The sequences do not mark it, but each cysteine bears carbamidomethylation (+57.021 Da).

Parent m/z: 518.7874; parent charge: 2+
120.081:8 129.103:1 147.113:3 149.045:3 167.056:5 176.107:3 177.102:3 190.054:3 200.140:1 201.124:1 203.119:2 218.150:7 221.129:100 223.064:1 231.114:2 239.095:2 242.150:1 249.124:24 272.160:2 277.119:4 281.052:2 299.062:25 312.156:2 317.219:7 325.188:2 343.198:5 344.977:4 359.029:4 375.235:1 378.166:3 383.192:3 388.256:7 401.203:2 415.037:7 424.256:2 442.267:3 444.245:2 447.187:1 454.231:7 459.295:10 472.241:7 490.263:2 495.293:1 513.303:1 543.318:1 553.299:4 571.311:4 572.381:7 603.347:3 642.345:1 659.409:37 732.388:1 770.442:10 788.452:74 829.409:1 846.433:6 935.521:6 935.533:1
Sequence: TFESLAAVAK - very strong
Mods: none
Elemental formula: C47H77N11O15
Theoretical neutral mass: 1035.5601 Da
Error: +0.2 ppm
Backbone bonds with an ion: 9 of 9
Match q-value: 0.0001
Species: Trichoplusia ni
Residues the ladder does not order: none
Ion assignments: 147.113 is y(1) | 218.150 is y(2) | 317.219 is y(3) | 388.256 is y(4) | 459.295 is y(5) | 572.381 is y(6) | 659.409 is y(7) | 788.452 is y(8) | 935.521 is y(9) | 249.124 is b(2) | 378.166 is b(3) | 129.103 is y(1)-H2O | 200.140 is y(2)-H2O | 201.124 is y(2)-NH3 | 442.267 is y(5)-NH3 | 770.442 is y(8)-H2O | 231.114 is b(2)-H2O | 447.187 is b(4)-H2O | 221.129 is a(2) | 242.150 is int AAV | 272.160 is int SLA | 277.119 is int FE | 343.198 is int SLAA | 401.203 is int ESLA | 120.081 is F immonium

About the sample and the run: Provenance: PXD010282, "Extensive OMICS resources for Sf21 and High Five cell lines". Organisms in this study: Spodoptera frugiperda and Trichoplusia ni. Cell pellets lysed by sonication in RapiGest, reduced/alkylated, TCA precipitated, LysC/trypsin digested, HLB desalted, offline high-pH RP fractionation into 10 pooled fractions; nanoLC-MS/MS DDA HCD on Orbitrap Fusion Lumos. Recorded for this sample: strain: High Five; material: cells; extract: tryptic peptides, high pH reversed-phase prefractionated; method: MaxQuant Andromeda peak list, HCD FTMS. Digestion protease: trypsin. The software merged each recognised isotope cluster into one peak at charge 1.